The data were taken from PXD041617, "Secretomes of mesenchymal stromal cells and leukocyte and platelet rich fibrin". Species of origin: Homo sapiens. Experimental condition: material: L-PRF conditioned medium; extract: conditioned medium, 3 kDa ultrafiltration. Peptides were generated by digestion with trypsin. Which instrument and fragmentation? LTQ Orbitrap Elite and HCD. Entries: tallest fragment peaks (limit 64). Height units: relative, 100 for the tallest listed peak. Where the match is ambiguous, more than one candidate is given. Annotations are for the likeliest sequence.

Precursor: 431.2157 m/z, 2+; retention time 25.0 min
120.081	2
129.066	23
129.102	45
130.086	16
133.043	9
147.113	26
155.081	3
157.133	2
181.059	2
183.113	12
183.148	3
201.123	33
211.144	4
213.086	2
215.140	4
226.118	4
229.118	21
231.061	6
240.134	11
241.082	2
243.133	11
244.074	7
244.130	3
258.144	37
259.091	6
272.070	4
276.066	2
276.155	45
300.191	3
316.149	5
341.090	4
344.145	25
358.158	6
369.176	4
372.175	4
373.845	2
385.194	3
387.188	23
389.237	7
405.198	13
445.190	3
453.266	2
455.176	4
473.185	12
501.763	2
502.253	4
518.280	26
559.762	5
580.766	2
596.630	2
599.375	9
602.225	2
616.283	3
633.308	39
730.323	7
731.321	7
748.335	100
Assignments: 129.102 [y1-H2O+]; 130.086 [y1-NH3+]; 147.113 [y1+]; 201.123 [a2+]; 215.140 [internal LE-CO]; 229.118 [b2+]; 231.061 [internal DD]; 241.082 [internal EE-H2O]; 243.133 [internal LE]; 258.144 [y2-H2O+]; 259.091 [internal EE]; 276.155 [y2+]; 316.149 [a3+]; 344.145 [b3+]; 358.158 [internal DLE]; 372.175 [internal LEE]; 387.188 [y3-H2O+]; 405.198 [y3+]; 473.185 [internal DDLE]; 518.280 [y4+]; 616.283 [y5-NH3+]; 633.308 [y5+]; 730.323 [y6-H2O+]; 748.335 [y6+]
Peptide call: IDDLEEK - 99%
Modified residues: none; Formula: C36H60N8O16; Precursor mass error: +4.8 ppm; Intensity explained: 77%; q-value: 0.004; Peptide ends: one end was not made by the enzyme; Residues the ladder does not order: none